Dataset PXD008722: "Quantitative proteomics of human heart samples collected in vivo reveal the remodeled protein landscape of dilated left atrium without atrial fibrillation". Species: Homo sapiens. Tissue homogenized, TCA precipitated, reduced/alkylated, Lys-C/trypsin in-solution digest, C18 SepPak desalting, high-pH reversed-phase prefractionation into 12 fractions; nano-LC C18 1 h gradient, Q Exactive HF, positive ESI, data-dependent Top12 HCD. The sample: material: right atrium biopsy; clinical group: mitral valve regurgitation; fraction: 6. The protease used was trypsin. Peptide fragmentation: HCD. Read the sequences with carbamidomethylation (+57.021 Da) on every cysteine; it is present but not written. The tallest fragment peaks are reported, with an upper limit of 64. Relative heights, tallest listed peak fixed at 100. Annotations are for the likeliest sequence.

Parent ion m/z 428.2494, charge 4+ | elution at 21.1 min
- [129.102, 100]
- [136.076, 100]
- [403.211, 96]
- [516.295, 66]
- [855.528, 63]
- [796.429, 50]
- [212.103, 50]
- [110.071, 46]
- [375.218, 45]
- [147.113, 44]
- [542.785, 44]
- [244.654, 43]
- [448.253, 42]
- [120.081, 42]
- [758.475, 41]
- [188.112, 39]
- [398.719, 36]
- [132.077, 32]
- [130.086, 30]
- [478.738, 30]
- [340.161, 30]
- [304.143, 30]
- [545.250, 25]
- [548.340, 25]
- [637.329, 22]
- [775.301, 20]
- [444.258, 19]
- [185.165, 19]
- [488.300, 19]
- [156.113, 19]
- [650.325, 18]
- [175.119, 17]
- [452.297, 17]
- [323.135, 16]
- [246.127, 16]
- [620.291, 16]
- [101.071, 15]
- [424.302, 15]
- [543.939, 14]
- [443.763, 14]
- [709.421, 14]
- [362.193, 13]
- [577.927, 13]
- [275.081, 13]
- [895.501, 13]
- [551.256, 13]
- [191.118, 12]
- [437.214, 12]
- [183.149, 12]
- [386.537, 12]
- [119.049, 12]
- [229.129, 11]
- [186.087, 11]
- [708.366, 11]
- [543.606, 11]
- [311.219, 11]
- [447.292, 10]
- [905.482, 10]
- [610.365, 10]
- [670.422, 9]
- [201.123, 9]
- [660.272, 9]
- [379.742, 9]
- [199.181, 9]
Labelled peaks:
- y1, 147.113
- y4, 447.292
- y5, 548.340
- y7, 758.475
- y7 2+, 379.742
- y8, 855.528
- b2, 304.143
- b3, 403.211
- b4, 516.295
- y1-H2O, 129.102
- y1-NH3, 130.086
- b4-CH4SO, 452.297
- a3, 375.218
- a4, 488.300
- PNQ internal, 340.161
- PNQP internal, 437.214
- immonium Q, 101.071
Peptide: RM[Oxidation]VIPNQPPLTATKK
Probability: 99%
Modifications: oxidation on M2; Molecular formula: C75H132N22O21S; Calculated monoisotopic mass: 1708.9658 Da; Precursor error: +1.6 ppm; Explained intensity: 38%; Bond coverage: 8 of 14; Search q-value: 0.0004; Protein match: Lipoma-preferred partner (LPP, Q93052); Taxon: Homo sapiens; Neutral mass: 1708.968 Da